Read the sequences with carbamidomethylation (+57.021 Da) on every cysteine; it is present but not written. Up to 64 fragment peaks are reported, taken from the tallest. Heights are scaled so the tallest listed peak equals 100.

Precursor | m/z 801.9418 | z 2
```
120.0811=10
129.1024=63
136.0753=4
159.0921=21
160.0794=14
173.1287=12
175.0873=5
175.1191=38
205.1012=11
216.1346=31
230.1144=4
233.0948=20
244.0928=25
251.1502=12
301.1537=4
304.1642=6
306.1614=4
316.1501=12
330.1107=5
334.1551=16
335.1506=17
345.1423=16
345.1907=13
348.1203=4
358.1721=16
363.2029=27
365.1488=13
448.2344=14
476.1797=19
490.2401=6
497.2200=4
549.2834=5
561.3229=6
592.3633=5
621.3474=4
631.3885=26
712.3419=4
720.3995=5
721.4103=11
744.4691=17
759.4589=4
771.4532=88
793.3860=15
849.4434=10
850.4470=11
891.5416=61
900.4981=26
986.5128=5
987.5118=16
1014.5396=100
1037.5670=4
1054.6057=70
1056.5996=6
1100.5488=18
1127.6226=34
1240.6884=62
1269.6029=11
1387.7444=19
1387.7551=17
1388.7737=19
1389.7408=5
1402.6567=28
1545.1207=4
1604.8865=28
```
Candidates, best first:
1. SKFWYFISQLKR (0.99)
Modifications: none
Molecular formula: C79H115N19O17
Bond coverage: 7 of 11
Residues the ladder does not order: S1-K2, S8-K11
Assignments:
120.0811  imm(F)
136.0753  imm(Y)
159.0921  imm(W)
175.1191  y1
216.1346  b2
345.1907  b3-H2O
363.2029  b3
497.2200  internal FWY
549.2834  b4
631.3885  y5
712.3419  b5
744.4691  y6
891.5416  y7
1054.6057  y8
1240.6884  y9
1387.7551  y10

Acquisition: Organism: Nematostella vectensis. Proteins were proteolysed with trypsin. Data acquired on Q Exactive. Fragment m/z values are singly charged equivalents where a charge could be assigned, and as recorded otherwise.